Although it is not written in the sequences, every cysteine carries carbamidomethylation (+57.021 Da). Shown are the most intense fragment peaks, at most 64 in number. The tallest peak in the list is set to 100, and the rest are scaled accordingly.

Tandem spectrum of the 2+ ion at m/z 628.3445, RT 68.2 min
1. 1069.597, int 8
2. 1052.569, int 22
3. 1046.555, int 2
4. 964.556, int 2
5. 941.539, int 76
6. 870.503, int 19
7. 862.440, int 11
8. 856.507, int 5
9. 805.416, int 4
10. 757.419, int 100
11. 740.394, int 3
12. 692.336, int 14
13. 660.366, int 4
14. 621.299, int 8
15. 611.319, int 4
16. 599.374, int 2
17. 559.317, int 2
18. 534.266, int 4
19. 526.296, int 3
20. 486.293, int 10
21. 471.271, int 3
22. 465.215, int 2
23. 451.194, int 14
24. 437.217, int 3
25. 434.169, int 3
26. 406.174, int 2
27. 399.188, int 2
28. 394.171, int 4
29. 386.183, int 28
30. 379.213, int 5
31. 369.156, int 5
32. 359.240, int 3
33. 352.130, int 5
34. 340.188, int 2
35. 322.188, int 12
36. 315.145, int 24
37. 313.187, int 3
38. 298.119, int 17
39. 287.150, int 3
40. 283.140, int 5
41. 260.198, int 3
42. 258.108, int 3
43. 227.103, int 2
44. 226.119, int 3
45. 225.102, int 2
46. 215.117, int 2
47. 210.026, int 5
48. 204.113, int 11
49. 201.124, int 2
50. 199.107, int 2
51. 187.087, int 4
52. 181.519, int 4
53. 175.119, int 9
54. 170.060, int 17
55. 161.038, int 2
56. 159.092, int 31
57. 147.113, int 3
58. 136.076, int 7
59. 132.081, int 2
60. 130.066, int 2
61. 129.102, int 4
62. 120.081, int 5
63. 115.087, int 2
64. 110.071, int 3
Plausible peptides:
  WQALPTAEALR [very high, 99%]
Mods: none | Molecular formula: C57H90N16O16 | Calculated mass: 1254.6721 Da | Precursor mass error: +1.9 ppm | Share of listed intensity explained: 64% | Bonds covered: 8 of 10 | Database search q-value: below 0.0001 | Source protein: Zinc finger, C3HC4 type (RING finger) domain-containing protein (TGME49_223880, S8F0B3) | Taxon: Toxoplasma gondii | Precursor neutral mass: 1254.674 Da
Peak labels:
* 757.419 = y(7)
* 941.539 = y(9)
* 159.092 = imm W
* 386.183 = b(3)
* 315.145 = b(2)
* 1052.569 = y(10)-NH3
* 870.503 = y(8)
* 298.119 = b(2)-NH3
* 175.119 = y(1)
* 1069.597 = y(10)
* 369.156 = b(3)-NH3
* 379.213 = y(7)^2
* 660.366 = y(6)
* 359.240 = y(3)
* 526.296 = y(10)-H2O^2
* 740.394 = y(7)-NH3
* 313.187 = int. QAL
* 287.150 = a(2)
* 471.271 = y(9)^2
* 559.317 = y(5)
* 199.107 = int. PT
* 399.188 = int. PTAE

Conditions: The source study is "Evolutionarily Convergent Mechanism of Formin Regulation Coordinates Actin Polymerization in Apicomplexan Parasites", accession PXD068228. This one is from Toxoplasma gondii ME49. Experimental condition: strain: ME49; extract: in-gel tryptic digest. Proteolytic enzyme: trypsin. The instrument used was Orbitrap Eclipse.